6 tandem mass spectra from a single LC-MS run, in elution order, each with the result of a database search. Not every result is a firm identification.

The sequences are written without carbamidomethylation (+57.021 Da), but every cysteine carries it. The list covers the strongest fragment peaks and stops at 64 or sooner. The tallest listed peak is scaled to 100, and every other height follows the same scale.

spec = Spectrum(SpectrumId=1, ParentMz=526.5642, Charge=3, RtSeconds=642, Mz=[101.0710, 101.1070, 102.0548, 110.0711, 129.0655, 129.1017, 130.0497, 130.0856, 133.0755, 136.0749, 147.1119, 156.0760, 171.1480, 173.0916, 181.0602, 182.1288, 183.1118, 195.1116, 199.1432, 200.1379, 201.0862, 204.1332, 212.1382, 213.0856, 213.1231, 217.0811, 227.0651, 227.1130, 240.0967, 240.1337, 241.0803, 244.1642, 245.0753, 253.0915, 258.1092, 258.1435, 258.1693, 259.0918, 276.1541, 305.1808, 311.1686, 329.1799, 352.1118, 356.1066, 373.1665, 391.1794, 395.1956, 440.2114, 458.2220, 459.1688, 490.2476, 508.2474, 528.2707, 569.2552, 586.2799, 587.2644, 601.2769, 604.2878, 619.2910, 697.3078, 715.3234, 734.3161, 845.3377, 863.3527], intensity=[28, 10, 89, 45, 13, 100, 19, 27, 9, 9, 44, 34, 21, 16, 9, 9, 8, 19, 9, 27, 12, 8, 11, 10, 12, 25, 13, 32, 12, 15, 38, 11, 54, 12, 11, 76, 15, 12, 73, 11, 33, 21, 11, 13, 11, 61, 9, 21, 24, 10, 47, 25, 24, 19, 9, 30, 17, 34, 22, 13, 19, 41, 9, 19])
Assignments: -
Shortlist: no reliable match

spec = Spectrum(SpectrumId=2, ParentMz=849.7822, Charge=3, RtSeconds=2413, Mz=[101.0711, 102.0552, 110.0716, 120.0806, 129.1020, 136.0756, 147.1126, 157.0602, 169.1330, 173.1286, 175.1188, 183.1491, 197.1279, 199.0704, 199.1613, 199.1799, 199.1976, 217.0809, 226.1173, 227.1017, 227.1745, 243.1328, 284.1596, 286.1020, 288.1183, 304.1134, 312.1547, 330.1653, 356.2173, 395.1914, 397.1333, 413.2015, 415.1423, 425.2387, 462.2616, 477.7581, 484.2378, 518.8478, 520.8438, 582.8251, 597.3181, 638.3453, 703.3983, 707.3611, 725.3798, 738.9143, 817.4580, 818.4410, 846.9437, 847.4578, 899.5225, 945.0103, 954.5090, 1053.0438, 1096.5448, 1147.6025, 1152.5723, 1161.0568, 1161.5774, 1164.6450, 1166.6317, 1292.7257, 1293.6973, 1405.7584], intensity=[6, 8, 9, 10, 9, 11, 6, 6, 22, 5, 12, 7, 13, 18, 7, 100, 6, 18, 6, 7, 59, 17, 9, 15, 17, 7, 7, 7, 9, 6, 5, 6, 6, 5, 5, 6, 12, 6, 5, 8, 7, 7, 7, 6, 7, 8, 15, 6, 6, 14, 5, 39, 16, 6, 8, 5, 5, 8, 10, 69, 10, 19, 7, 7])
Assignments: -
Shortlist: no peptide assigned

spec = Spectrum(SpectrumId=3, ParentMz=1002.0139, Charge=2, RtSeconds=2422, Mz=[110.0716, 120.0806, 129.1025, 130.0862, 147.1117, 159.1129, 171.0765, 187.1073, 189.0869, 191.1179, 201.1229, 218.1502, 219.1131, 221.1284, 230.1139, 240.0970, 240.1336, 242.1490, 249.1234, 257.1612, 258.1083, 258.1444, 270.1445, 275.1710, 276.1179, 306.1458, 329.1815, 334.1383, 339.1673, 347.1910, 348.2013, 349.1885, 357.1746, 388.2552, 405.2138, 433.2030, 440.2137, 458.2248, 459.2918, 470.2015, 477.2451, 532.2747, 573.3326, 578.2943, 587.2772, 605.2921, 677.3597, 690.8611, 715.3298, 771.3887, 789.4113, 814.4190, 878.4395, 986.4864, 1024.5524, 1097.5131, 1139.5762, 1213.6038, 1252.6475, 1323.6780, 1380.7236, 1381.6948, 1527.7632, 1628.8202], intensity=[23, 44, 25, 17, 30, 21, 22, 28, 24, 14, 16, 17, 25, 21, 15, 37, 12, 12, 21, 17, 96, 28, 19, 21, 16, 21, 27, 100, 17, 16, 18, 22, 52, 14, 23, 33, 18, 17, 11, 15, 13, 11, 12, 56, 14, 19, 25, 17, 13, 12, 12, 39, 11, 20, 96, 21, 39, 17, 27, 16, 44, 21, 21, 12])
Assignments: -
Shortlist: not identified

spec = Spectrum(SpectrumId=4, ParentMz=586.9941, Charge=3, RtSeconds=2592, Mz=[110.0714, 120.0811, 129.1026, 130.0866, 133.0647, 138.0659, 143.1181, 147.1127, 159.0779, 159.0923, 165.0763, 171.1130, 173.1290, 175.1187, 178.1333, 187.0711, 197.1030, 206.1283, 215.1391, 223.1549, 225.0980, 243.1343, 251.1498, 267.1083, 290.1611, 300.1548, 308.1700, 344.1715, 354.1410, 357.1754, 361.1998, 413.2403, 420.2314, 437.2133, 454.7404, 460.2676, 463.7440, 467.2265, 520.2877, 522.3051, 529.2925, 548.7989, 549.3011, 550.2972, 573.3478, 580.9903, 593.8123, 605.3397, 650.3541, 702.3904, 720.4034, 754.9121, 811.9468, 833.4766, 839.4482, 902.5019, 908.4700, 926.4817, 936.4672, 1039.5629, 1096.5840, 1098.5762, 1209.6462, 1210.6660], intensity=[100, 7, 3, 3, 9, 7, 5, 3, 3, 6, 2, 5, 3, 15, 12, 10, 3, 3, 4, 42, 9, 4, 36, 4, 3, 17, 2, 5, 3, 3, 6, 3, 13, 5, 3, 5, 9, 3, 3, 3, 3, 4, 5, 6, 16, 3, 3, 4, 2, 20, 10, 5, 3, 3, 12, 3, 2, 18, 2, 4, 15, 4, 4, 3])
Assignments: -
Shortlist: unknown

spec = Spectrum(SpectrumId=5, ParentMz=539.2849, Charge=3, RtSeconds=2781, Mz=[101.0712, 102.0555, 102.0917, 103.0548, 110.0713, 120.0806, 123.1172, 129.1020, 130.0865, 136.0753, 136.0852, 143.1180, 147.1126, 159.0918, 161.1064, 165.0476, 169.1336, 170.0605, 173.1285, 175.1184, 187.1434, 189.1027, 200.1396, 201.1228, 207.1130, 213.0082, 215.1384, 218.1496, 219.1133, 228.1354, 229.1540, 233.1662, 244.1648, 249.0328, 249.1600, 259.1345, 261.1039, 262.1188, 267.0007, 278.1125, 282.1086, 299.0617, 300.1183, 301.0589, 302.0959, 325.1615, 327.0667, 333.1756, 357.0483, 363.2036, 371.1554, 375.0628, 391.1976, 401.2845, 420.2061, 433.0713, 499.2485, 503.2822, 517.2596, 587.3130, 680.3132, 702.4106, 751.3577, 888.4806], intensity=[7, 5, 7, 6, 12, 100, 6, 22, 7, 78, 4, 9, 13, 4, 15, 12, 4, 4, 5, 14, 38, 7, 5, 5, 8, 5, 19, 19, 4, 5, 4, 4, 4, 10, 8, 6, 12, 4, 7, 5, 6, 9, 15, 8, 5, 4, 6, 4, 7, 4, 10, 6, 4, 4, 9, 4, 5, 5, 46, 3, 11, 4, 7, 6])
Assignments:
imm(F): 120.08
imm(Y): 136.08
y5: 517.26
a2: 187.14
y1-18: 129.10
b2: 215.14
y1: 147.11
y6: 680.31
int(PADS): 371.16
y4: 420.21
y1-17: 130.09
y7: 751.36
y5^2: 259.13
y5-18: 499.25
int(YGG): 278.11
int(GGL): 228.14
int(FA): 219.11
int(LYGG): 391.20
b6-18: 587.31
Shortlist:
1. TLLYGGLFAYPADSK, probability 90%

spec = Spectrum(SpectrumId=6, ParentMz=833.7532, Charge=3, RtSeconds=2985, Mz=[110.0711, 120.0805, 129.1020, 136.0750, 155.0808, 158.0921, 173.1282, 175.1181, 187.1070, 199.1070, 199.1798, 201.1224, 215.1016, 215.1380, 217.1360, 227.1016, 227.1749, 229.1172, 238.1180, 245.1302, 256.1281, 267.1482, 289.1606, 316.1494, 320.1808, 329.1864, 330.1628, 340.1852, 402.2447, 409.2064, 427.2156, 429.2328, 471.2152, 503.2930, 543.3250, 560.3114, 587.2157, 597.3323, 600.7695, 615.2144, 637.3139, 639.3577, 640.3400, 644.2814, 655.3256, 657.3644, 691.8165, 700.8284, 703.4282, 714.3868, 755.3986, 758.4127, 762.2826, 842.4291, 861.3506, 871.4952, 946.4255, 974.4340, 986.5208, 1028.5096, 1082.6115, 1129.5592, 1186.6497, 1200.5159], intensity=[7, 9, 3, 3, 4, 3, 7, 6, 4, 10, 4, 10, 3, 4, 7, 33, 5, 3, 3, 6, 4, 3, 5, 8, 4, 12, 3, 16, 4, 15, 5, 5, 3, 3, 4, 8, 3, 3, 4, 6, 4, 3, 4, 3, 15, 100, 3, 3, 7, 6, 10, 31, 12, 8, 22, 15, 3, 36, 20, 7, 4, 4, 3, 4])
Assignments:
y7: 657.36
int(PE): 227.10
y8: 758.41
y10: 986.52
int(PEL): 340.19
y9: 871.50
y7^2: 329.19
int(DL-28): 201.12
int(TP): 199.11
y6: 560.31
imm(H): 110.07
y1: 175.12
b5: 615.21
y3: 289.16
int(DLTP): 427.22
y4: 402.24
y7-18^2: 320.18
y7-17: 640.34
int(PG): 155.08
int(LT): 215.14
int(TPG): 256.13
y5: 503.29
int(DLT): 330.16
int(TPG-18): 238.12
int(DL): 229.12
y1-17: 158.09
y7-18: 639.36
Shortlist:
1. SETCHLVVPELNMDLTPGTLGGR via the M+3 peak, probability 85%

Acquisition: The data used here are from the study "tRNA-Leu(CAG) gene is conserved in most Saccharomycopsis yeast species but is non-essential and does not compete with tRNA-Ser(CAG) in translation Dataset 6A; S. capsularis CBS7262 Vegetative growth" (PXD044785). Species: Saccharomycopsis capsularis. The study asks whether the conserved tRNA-Leu(CAG) gene in Saccharomycopsis yeasts causes CUG codons to be translated as leucine, particularly during sporulation. This dataset profiles the proteome of vegetatively grown S. capsularis CBS7262. One sample was analysed as a fractionated digest and as a whole cell lysate, to check CUG codon translation by mass spectrometry. Cells scraped from YPD agar; Preomics iST lysis, LysC/trypsin digestion, optional iST column fractionation; C18 nanoLC (60 min for fractions, 180 min for whole lysate) on Q Exactive, DDA top-12 HCD. Sample details: strain: CBS7262; material: cells; time: vegetative growth, 3 days; medium: YPD agar. Enzyme: trypsin. Peptides were fragmented with HCD and the spectra were recorded on Q Exactive.